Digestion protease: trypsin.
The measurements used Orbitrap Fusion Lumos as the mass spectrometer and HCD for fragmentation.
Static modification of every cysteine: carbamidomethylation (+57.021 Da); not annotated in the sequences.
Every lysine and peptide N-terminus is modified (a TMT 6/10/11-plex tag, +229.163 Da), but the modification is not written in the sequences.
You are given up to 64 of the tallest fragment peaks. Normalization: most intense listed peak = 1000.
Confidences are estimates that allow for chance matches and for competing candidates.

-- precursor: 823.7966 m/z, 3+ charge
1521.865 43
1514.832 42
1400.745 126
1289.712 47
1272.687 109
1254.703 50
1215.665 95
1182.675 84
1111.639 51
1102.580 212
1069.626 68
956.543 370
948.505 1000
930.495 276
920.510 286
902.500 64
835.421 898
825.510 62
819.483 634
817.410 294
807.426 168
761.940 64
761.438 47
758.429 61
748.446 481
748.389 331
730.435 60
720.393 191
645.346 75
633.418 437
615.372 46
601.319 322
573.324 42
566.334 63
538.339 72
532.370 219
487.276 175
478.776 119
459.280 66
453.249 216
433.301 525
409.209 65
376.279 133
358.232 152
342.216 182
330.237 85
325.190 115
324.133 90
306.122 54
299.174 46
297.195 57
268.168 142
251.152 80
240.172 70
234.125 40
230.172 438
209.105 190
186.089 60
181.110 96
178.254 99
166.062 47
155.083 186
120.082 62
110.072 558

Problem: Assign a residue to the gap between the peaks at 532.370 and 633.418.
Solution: The difference is 101.048, which corresponds to threonine (T), residue mass 101.048.

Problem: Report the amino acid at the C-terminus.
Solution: K (lysine).

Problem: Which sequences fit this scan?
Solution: QENFSLPGLGQIHADTVGK
Confidence in the match: secure, 99%

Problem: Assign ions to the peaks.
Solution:
376.279 y1
433.301 y2
532.370 y3
633.418 y4
748.446 y5
819.483 y6
956.543 y7
478.776 y7²⁺
1069.626 y8
1254.703 y10
1521.865 y13
761.438 y13²⁺
358.232 b1
487.276 b2
601.319 b3
748.389 b4
835.421 b5
948.505 b6
1102.580 b8
1215.665 b9
1272.687 b10
1400.745 b11
730.435 y5-H2O
817.410 b5-H2O
930.495 b6-H2O
330.237 a1
459.280 a2
573.324 a3
720.393 a4
807.426 a5
920.510 a6
155.083 int(PG)
181.110 int(HA-CO)
186.089 int(GQ)
209.105 int(HA)
251.152 int(IH)
268.168 int(LPG)
299.174 int(LGQ)
324.133 int(HAD)
325.190 int(PGLG)
453.249 int(PGLGQ)
566.334 int(PGLGQI)
110.072 immonium H
120.082 immonium F
230.172 cleaved tag
761.940 y13²⁺+i